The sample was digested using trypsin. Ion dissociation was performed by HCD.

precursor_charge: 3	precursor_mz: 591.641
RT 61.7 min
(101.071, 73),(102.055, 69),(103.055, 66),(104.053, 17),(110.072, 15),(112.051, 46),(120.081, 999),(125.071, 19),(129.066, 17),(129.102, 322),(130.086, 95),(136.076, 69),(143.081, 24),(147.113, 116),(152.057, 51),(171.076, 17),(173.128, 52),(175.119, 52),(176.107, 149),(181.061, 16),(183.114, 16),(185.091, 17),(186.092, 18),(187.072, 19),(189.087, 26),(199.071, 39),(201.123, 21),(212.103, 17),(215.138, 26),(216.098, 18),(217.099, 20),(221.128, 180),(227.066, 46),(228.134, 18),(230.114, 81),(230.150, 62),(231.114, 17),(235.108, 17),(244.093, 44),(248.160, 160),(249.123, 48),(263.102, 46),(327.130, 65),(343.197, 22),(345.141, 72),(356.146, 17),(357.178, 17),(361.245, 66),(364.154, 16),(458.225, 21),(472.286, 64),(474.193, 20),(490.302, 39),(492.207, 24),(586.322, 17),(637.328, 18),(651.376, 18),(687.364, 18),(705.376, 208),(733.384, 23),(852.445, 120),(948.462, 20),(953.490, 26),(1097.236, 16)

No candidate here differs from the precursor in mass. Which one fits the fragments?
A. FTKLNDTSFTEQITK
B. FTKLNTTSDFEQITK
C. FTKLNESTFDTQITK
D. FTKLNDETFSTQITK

Candidate C. Matched b and y ions: 6 for A, 5 for B, 9 for C and 5 for D.

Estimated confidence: almost certain, 99%
Marked peaks: 101.071 [immonium Q] | 102.055 [immonium E] | 120.081 [immonium F] | 129.102 [y1-H2O] | 130.086 [y1-NH3] | 147.113 [y1] | 171.076 [int. ST-H2O] | 189.087 [int. ST] | 212.103 [int. TQ-H2O] | 215.138 [int. IT] | 216.098 [int. NE-CO] | 221.128 [a2] | 228.134 [int. LN] | 230.114 [int. TQ] | 230.150 [y2-H2O] | 231.114 [b2-H2O] | 235.108 [int. FD-CO] | 244.093 [int. NE] | 248.160 [y2] | 249.123 [b2] | 263.102 [int. FD] | 327.130 [int. DTQ-H2O] | 343.197 [int. TQI] | 345.141 [int. DTQ] | 357.178 [int. LNE] | 361.245 [y3] | 458.225 [int. DTQI] | 472.286 [b4-H2O] | 490.302 [b4] | 492.207 [int. FDTQ] | 687.364 [y6-H2O] | 705.376 [y6] | 733.384 [b6] | 852.445 [y7] | 953.490 [y8]